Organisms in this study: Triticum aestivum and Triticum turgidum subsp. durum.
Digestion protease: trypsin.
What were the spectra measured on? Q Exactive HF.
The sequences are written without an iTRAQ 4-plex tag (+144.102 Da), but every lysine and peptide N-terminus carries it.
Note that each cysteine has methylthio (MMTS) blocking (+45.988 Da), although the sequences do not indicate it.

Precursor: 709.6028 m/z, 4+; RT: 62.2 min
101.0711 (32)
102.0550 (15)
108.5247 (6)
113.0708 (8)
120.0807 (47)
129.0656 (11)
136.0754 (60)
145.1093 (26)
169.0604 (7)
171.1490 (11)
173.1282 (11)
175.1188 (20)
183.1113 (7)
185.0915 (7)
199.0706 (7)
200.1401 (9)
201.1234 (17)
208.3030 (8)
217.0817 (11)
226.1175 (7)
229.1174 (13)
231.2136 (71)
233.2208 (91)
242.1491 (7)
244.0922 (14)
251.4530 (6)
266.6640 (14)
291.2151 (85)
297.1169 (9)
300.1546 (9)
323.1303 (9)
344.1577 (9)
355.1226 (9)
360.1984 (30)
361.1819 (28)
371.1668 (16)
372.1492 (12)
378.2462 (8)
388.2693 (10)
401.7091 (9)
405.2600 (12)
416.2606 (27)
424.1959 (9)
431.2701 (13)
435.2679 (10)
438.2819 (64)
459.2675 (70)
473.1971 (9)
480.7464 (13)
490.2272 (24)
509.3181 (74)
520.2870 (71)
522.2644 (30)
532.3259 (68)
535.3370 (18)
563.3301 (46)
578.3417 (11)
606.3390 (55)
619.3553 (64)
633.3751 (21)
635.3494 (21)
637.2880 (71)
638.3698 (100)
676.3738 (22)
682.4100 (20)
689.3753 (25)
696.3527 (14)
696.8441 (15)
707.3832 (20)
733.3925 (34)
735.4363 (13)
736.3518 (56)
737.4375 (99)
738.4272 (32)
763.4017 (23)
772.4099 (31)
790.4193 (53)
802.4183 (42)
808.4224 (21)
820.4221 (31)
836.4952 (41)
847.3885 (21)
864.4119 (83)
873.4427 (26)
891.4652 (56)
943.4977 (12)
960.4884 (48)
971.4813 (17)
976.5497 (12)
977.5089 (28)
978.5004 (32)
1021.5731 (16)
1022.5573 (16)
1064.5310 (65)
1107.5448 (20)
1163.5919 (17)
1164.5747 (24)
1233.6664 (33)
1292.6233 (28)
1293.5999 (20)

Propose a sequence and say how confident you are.
#1 SQVFTTYQDQQTTVSIQVFEGER: firm

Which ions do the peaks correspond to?
101.07	immonium Q
102.06	immonium E
120.08	immonium F
136.08	immonium Y
145.11	intact tag
175.12	y1
344.16	y3-NH3
360.20	b2
361.18	y3
372.15	int QDQ
424.20	y7-NH3++
431.27	a3
459.27	b3
473.20	y4-NH3
480.75	y8-NH3++
490.23	y4
578.34	a4
606.34	b4
637.29	y5
689.38	b5-H2O
707.38	b5
736.35	y6
790.42	b6-H2O
802.42	y14-H2O++
808.42	b6
847.39	y7-NH3
864.41	y7
943.50	a7
960.49	y8-NH3
971.48	b7
977.51	y8
1064.53	y9
1163.59	y10

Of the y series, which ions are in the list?
y1, y3, y4, y5, y6, y7, y8, y9 and y10.